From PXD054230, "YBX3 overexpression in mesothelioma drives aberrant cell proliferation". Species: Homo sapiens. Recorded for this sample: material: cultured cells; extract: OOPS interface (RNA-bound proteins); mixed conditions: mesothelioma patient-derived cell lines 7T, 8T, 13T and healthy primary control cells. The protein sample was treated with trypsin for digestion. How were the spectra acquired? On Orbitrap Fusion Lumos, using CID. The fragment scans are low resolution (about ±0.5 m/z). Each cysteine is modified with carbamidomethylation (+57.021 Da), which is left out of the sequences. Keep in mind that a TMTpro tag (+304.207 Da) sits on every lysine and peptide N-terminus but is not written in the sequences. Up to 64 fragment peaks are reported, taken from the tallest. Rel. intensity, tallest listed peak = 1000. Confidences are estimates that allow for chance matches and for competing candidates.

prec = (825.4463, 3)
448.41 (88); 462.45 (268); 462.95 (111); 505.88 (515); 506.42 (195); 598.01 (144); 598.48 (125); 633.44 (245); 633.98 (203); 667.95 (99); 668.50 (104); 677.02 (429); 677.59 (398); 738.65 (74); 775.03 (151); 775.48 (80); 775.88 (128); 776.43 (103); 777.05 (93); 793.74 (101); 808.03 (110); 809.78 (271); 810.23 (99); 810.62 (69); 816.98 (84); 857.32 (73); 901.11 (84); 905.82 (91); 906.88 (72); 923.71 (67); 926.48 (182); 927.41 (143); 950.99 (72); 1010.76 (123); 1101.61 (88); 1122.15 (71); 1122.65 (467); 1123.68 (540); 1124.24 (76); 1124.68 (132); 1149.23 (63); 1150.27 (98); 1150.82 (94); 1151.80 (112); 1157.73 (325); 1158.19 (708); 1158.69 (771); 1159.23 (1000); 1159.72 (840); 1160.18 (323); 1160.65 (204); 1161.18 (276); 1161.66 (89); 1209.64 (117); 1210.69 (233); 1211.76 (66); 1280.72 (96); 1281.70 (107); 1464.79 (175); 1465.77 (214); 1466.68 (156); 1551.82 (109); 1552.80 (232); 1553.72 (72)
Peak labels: 926.48 -> y7; 1122.65 -> y9; 1209.64 -> y10; 1280.72 -> y11; 1464.79 -> y13; 1551.82 -> y14; 776.43 -> y14++; 923.71 -> b3; 462.45 -> b3++; 1010.76 -> b4; 505.88 -> b4++; 598.01 -> b6++; 633.44 -> b7++; 677.02 -> b8++; 775.03 -> b10++; 1150.82 -> b16++; 816.98 -> y15-H2O++; 905.82 -> b3-H2O; 667.95 -> b8-H2O++
Best hit: KSVSPSASPVVCYQSNR
ID confidence: good, 90%
Modifications: only the fixed ones
Monoisotopic mass: 2473.3244 Da
Intensity explained: 27%
Cleavages seen: 7 of 16
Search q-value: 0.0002
Protein match: Follistatin-related protein 1 (FSTL1, Q12841)
Location: 102-118
Species: Homo sapiens
Precursor neutral mass: 2473.317 Da